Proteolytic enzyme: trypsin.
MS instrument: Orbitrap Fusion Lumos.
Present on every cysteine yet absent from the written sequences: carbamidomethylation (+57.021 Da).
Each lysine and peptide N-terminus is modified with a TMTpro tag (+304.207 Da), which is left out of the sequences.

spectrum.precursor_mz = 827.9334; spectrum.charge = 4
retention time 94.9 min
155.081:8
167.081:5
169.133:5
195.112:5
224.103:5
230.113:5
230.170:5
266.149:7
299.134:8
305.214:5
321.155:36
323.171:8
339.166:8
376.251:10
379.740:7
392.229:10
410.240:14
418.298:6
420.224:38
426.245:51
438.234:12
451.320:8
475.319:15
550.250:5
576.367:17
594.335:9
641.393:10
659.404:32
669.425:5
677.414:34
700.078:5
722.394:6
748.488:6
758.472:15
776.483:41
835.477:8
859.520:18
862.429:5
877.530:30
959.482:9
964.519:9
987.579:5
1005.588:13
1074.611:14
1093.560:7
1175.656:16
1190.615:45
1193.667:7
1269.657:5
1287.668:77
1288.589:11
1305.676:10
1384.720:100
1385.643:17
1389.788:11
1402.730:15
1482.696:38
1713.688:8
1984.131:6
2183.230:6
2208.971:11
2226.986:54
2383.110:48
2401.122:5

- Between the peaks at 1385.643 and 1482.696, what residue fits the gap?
  The gap amounts to 97.053; the matching residue is proline (P) at residue mass 97.053.

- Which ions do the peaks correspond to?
  426.25 -> y4; 1288.59 -> y11; 1385.64 -> y12 +P; 1482.70 -> y13 +P; 376.25 -> b1 +A; 475.32 -> b2 +V; 576.37 -> b3 +T; 677.41 -> b4 +T; 776.48 -> b5 +V; 877.53 -> b6 +T; 1005.59 -> b7 +Q; 1193.67 -> b9 +ST; 1389.79 -> b11 +PV; 594.34 -> y6-H3PO4; 722.39 -> y7-H3PO4; 835.48 -> y8-H3PO4; 964.52 -> y9-H3PO4; 1093.56 -> y10-H3PO4; 1190.62 -> y11-H3PO4; 1287.67 -> y12-H3PO4; 1384.72 -> y13-H3PO4; 659.40 -> b4-H2O; 758.47 -> b5-H2O; 859.52 -> b6-H2O; 987.58 -> b7-H2O; 1074.61 -> b8-H2O; 1175.66 -> b9-H2O; 748.49 -> a5; 155.08 -> internal PG; 195.11 -> internal PP; 230.11 -> internal TQ; 339.17 -> internal PGPS; 438.23 -> internal PGPSV; 550.25 -> internal PPPEE; 305.21 -> whole tag

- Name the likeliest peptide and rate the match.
  AVTTVTQSTPVPGPSVPPPEELQVS(ph)PGPR (0.99)

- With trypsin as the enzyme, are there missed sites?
  Zero missed sites.